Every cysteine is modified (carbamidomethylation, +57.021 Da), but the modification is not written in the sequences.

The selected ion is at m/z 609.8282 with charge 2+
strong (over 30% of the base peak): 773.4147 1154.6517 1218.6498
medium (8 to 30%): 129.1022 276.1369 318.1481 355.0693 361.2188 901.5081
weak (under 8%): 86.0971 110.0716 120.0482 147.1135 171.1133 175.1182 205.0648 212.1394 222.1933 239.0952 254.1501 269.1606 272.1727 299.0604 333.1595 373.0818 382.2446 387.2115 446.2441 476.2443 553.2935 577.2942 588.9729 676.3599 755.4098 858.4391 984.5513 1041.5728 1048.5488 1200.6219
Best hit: LGM(+15.99)KPVTDVSR
How sure: 0.99
Could also be: none close
Calculated mass: 1217.6438 Da
Precursor mass error: -1.6 ppm
Measured neutral mass: 1217.642 Da
Order taken from the database: V9-S10
Annotated peaks: y1 (175.1182); y3 (361.2188); y4 (476.2443); y5 (577.2942); y6 (676.3599); y7 (773.4147); y7++ (387.2115); y8 (901.5081); y9 (1048.5488); y10++ (553.2935); b2 (171.1133); b3 (318.1481); b4 (446.2441); b8 (858.4391); y7-H2O (755.4098); y9-CH4SO (984.5513); y10-CH4SO (1041.5728); b3-CH4SO (254.1501); b4-CH4SO (382.2446); p (1218.6498); int GM(+15.99)K (333.1595); imm. L/I (86.0971)

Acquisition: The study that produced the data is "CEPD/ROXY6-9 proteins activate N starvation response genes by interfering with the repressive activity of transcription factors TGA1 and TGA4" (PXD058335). Species of origin: Arabidopsis thaliana. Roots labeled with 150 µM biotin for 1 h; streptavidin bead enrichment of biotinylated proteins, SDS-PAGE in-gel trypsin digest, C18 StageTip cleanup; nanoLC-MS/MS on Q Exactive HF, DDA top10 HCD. Recorded for this sample: strain: Col-0; material: root; treatment: biotin 150 µM, 1 h; extract: streptavidin pull-down of biotinylated proteins. Enzymatic digestion was performed using trypsin. Mass spectrometer: Q Exactive HF. Processing: isotope clusters collapsed and converted to charge 1; other peaks left as measured.